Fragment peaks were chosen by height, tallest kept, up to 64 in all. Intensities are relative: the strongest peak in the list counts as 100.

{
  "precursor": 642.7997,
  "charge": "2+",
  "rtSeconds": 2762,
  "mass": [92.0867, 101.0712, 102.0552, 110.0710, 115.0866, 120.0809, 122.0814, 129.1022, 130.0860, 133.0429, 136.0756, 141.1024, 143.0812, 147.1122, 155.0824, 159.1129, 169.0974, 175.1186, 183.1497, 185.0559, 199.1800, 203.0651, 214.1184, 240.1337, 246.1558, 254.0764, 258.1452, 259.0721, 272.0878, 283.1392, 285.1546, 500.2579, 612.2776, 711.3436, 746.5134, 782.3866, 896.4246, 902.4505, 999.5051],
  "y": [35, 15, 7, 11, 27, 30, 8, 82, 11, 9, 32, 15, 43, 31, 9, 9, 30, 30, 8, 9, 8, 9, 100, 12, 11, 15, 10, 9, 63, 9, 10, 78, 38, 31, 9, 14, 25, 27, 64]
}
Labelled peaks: y1-H2O at 129.1022, y1-NH3 at 130.0860, imm Y at 136.0756, y1 at 147.1122, b2-H2O at 185.0559, b2 at 203.0651, y3-NH3 at 258.1452, b3-H2O at 272.0878, int VNA at 285.1546, y5 at 612.2776, y6 at 711.3436, y7 at 782.3866, y8 at 896.4246
Leading candidate: DSSVNAVC(+71.04)YGAK [0.70]
Observed mass: 1283.585 Da

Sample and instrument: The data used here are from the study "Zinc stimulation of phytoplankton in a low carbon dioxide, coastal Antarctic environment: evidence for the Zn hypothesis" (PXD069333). The proteins had been digested by trypsin. Run on Orbitrap Fusion.